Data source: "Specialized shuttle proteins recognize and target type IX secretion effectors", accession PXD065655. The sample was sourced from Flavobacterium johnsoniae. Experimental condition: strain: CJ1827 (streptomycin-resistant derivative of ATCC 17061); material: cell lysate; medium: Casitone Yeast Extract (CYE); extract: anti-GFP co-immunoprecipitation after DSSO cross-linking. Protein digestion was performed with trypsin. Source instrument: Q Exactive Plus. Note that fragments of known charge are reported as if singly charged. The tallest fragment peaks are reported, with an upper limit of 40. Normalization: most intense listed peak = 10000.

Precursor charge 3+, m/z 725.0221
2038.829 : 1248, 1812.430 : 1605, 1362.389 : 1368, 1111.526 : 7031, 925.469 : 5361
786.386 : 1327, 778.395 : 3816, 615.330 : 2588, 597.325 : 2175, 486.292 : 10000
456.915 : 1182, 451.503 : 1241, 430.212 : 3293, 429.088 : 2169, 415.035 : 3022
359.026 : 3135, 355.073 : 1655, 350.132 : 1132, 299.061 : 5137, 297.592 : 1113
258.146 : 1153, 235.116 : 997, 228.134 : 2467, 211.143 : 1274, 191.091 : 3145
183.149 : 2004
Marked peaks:
y4 486.292
y5 +E 615.330
y6 +Y 778.395
y7 +F 925.469
y9 +GE 1111.526
b2 +IN 228.134
b4 +AM 430.212
b7 +IEN 786.386
y2-H2O 258.146
y5-H2O 597.325
int. PL-CO 183.149
int. PL 211.143
int. YGE 350.132
Best match: INAMIENIYGEFYEPLEK
Confidence: 90%
Alternative assignments: n/a
Mods: none; Monoisotopic mass: 2172.0449 Da; Matched intensity: 62%; Bond coverage: 8 of 17; Protein's organism: Flavobacterium johnsoniae; Measured neutral mass: 2172.044 Da; Residues the ladder does not order: I1-N2, A3-M4, I5-N7, I8-Y9, G10-E11, P15-K18